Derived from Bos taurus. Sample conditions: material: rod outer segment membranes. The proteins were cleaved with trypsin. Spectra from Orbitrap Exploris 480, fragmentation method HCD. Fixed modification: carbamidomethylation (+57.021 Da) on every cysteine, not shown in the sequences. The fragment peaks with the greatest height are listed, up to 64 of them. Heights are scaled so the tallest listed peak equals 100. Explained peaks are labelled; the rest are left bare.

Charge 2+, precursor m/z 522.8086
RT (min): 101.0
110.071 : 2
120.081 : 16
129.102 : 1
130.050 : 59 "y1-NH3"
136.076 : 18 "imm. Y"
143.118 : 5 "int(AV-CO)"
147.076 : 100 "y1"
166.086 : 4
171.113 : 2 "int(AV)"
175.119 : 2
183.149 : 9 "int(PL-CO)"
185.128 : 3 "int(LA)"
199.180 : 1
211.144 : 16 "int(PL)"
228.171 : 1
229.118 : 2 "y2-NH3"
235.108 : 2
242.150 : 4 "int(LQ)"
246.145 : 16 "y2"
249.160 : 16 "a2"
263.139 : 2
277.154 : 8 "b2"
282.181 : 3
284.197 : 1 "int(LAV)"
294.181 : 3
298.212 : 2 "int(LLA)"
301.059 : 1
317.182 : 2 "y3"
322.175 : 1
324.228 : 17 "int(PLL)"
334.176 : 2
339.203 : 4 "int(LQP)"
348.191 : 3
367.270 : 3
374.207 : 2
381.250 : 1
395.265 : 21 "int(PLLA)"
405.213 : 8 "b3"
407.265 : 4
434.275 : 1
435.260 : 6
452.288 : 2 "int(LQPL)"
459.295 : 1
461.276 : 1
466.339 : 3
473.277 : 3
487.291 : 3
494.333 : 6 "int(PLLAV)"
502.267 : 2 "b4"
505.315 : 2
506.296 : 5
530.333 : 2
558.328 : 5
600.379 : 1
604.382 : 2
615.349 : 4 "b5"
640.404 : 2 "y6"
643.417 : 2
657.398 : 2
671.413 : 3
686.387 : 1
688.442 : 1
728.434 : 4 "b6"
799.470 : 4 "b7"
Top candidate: YLQPLLAVQ
Conf.: 0.99
Not ruled out: n/a
Chemical formula: C50H81N11O13 | Calculated mass: 1043.6015 Da | Precursor error: +1.1 ppm | Matched intensity: 77% | Backbone bonds with an ion: 7 of 8 | Source protein: Sodium/potassium-transporting ATPase subunit beta (ATP1B1, G3MWR4) | Taxon: Bos taurus